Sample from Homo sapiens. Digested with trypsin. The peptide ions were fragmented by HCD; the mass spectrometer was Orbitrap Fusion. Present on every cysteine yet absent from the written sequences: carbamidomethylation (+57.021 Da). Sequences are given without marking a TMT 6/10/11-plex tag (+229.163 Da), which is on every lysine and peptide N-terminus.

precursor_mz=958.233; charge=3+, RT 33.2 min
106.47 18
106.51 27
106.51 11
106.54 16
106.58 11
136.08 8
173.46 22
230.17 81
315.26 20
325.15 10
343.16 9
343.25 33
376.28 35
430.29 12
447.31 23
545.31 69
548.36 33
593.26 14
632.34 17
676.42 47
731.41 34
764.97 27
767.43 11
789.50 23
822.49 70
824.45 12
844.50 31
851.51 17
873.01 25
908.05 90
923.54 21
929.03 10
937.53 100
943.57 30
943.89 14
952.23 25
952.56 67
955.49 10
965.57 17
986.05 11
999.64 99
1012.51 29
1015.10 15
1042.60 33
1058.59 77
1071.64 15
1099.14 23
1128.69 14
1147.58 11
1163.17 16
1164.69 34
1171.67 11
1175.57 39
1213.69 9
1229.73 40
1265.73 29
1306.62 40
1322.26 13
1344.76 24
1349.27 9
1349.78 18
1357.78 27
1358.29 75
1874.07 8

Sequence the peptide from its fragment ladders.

The precursor sits at m/z 958.233 with charge 3+, so the neutral mass is 2871.677 Da.

Starting from water plus a proton (19.018), the y series reads from the C-terminus:
y1 376.28: +357.26 = K(+229.16)
y2 447.31: +71.03 = A
y3 548.36: +101.05 = T
y4 676.42: +128.06 = Q
y5 789.50: +113.08 = L/I
y7 999.64: +210.14 = a gap, perhaps L/I + P
y8 1128.69: +129.05 = E
y9 1229.73: +101.04 = T
y10 1344.76: +115.03 = D
Whole peptide (MH+) minus the last y ion: 1527.92 = residues not identified by this step

The b ladder begins at 1.007 (a proton) and is read from the N-terminus:
b1 343.25: +342.24 = L/I with the terminal +229.16
b2 430.29: +87.04 = S
b3 545.31: +115.02 = D
b4 632.34: +87.03 = S
b5 731.41: +99.07 = V
b6 844.50: +113.09 = L/I
b7 943.57: +99.07 = V
b8 1058.59: +115.02 = D
b9 1171.67: +113.08 = L/I

From b 1171.67, y 1344.76 and the neutral mass: 357.26 = K(+229.16)

Combined: LSDSVLVDLKDTE[210.14 Da]LQTAK. These steps give only the mass of each gap. I and L are not distinguished.

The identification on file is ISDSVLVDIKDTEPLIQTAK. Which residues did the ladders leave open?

210.14 Da is PL, whose residues add up to 210.137.
The peptide's calculated mass is 2871.678 Da.

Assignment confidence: 0.99
Identified fragments: 376.28 y1 | 447.31 y2 | 548.36 y3 | 676.42 y4 | 789.50 y5 | 999.64 y7 | 1128.69 y8 | 1229.73 y9 | 1344.76 y10 | 851.51 y11^2 | 908.05 y12^2 | 965.57 y13^2 | 1015.10 y14^2 | 1071.64 y15^2 | 1164.69 y17^2 | 1265.73 y19^2 | 343.25 b1 | 430.29 b2 | 545.31 b3 | 632.34 b4 | 731.41 b5 | 844.50 b6 | 943.57 b7 | 1058.59 b8 | 1171.67 b9 | 764.97 b10^2 | 822.49 b11^2 | 873.01 b12^2 | 1874.07 b13 | 937.53 b13^2 | 986.05 b14^2 | 1042.60 b15^2 | 1099.14 b16^2 | 1163.17 b17^2 | 1213.69 b18^2 | 315.26 a1 | 952.23 precursor-H2O^3 | 952.56 precursor-NH3^3 | 230.17 intact tag